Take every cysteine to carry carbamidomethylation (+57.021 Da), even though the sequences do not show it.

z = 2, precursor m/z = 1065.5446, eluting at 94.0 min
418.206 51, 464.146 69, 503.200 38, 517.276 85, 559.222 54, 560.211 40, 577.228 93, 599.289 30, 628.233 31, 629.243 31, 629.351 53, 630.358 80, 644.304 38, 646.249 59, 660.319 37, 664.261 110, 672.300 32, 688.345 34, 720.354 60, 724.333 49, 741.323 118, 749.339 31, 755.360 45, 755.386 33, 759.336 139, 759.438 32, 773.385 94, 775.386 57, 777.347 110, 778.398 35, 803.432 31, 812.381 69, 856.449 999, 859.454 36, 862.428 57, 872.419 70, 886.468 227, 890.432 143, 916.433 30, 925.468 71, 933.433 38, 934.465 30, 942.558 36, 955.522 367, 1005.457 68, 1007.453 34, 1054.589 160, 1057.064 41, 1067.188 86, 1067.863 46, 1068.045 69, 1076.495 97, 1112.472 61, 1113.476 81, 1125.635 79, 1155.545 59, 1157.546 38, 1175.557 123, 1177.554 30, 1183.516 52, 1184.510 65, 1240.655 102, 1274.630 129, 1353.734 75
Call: TCDSLSLIDAVVPEIVENR
Reliability: confident, 99%
Also possible: none
PTMs: only the fixed ones; Molecular formula: C90H152N24O33S; Monoisotopic mass: 2129.0674 Da; Precursor error: +3.4 ppm; Intensity explained: 60%; Residues the ladder does not order: T1-S4, P13-E14, E17-R19
Ions assigned:
418.206  y3
464.146  b4
517.276  y4
559.222  b5-H2O
577.228  b5
630.358  y5
646.249  b6-H2O
664.261  b6
759.336  b7-H2O
777.347  b7
856.449  y7
872.419  b8-H2O
890.432  b8
955.522  y8
1005.457  b9
1054.589  y9
1076.495  b10
1125.635  y10
1157.546  b11-H2O
1175.557  b11
1240.655  y11
1274.630  b12
1353.734  y12

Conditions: The sample was sourced from Adineta vaga. Conditions of this sample: material: whole animal soluble protein extract. Enzyme: trypsin. The experiment used timsTOF Pro as its mass spectrometer.